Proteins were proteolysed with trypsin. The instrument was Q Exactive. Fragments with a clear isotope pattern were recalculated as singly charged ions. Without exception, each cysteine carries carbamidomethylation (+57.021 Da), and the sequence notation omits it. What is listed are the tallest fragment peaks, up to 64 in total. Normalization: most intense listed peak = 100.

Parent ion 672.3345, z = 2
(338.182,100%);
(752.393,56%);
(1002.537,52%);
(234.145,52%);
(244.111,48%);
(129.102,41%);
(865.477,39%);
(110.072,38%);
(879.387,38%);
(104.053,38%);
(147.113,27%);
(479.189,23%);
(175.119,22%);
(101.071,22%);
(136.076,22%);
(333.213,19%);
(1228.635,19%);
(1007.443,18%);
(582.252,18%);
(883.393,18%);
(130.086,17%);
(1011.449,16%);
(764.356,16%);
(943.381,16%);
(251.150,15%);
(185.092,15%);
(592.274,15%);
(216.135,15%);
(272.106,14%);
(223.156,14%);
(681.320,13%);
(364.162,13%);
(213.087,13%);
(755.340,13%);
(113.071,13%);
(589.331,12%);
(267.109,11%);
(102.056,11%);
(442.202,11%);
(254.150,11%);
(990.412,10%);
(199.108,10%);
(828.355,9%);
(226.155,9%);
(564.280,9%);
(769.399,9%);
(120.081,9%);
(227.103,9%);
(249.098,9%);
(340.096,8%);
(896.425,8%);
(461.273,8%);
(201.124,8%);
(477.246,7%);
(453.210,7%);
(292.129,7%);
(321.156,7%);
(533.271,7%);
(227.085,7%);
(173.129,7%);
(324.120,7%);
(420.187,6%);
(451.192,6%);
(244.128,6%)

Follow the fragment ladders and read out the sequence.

The neutral mass calculated from the precursor m/z 672.3345 and charge 2+ is 1342.654 Da.

y series, reading in from the C-terminus, initial value water plus a proton (19.018):
y1 147.113: +128.095 = K
y2 234.145: +87.032 = S
y3 333.213: +99.068 = V
y4 461.273: +128.060 = Q
y5 589.331: +128.058 = Q
y6 752.393: +163.062 = Y
y7 865.477: +113.084 = L/I
y8 1002.537: +137.060 = H
y10 1228.635: +226.098 = tentatively E + P, order unknown
End of the y ladder to MH+: 115.03 = D

b ions in order from the N-terminus, measured from a proton (1.007):
b2 213.087: +212.080 = tentatively D + P, order unknown
b4 479.189: +266.102 = tentatively E + H, order unknown
b5 592.274: +113.085 = L/I
b6 755.340: +163.066 = Y
b7 883.393: +128.053 = Q
b8 1011.449: +128.056 = Q
From: last b ion; to: whole peptide (MH+ - H2O); difference: 314.20 = an unresolved gap

Given the precursor mass, the b ion at 213.087 and the y ion at 1228.635 break bonds that are 97.05 apart: P
Given the precursor mass, the b ion at 213.087 and the y ion at 1002.537 break bonds that are 129.05 apart: E

This spectrum was matched to DPEHIYQQVSK, which has a computed mass of 1342.652 Da. Caveat: nothing in these steps tells L from I.

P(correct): 0.99
Ion assignments: Imm-Q (101.07), Imm-E (102.06), Imm-H (110.07), y1-18 (129.10), y1-17 (130.09), Imm-Y (136.08), y1 (147.11), a2 (185.09), int. PE-28 (199.11), b2 (213.09), y2-18 (216.14), int. HI-28 (223.16), int. PE (227.10), y2 (234.15), int. EH-18 (249.10), int. HI (251.15), int. EH (267.11), int. YQ (292.13), b3-18 (324.12), y3 (333.21), int. PEH (364.16), int. YQQ (420.19), b7(2+) (442.20), a4 (451.19), y4 (461.27), int. PEHI (477.25), b4 (479.19), int. IYQQ (533.27), a5 (564.28), y5 (589.33), b5 (592.27), y6 (752.39), b6 (755.34), y7 (865.48), b7 (883.39), y8 (1002.54), b8 (1011.45), y10 (1228.64)